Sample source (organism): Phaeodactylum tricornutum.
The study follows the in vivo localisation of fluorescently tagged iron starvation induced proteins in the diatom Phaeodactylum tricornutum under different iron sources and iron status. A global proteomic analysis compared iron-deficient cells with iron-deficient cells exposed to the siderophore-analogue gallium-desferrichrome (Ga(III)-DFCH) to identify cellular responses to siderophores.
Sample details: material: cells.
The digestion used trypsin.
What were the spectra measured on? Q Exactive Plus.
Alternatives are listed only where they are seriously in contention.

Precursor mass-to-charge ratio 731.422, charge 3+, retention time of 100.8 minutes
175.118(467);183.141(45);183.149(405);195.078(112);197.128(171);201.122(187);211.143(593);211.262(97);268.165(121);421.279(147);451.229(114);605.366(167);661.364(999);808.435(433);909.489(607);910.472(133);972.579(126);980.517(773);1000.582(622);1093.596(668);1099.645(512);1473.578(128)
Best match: IPPLPSPLGQVLATFPLFER (near certain, 99%)
Mods: none
Calculated mass: 2191.2405 Da
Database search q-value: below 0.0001
Protein's organism: Phaeodactylum tricornutum
Residues the ladder does not order: I1-P2, P3-L4, P5-S6, P7-Q10, P16-L17, F18-E19
Peak annotations:
y1	175.12
a2	183.15
b2	211.14
internal PLG	268.17
b4	421.28
y3	451.23
b6	605.37
y5	661.36
y6	808.44
y7	909.49
a10	972.58
y8	980.52
b10	1000.58
y9	1093.60
b11	1099.65